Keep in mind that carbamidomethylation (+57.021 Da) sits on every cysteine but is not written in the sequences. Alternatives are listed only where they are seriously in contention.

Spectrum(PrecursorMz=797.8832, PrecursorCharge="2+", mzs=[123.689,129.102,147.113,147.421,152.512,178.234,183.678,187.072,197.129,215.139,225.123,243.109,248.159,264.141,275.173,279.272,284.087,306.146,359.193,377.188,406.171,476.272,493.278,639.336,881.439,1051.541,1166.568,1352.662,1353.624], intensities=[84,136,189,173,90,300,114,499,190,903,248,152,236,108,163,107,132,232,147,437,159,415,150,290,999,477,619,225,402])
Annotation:
147.11,y1+ +K
248.16,y2+ +T
476.27,y4+ +VE
639.34,y5+ +Y
881.44,y7+ +NQ
1051.54,y9+ +GI
1166.57,y10+ +D
129.10,y1-H2O+
359.19,y3-H2O+
225.12,b2-H2O+
215.14,a2+
187.07,internal GE
243.11,internal NQ
406.17,internal NQY
Best match: ELGEDGINQYVETK
Confidence: very high
Modified residues: none | Formula: C68H107N17O27 | Theoretical neutral mass: 1593.7522 Da | Precursor error: -0.2 ppm | Bond coverage: 7 of 13 | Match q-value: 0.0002 | Protein match: Aldehyde dehydrogenase X, mitochondrial-like isoform X1 (LOC113497199, A0A7E5VVR5) | Organism: Trichoplusia ni

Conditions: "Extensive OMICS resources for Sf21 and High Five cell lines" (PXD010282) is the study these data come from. Species in the dataset: Spodoptera frugiperda and Trichoplusia ni. Protease used: trypsin. The software merged each recognised isotope cluster into one peak at charge 1.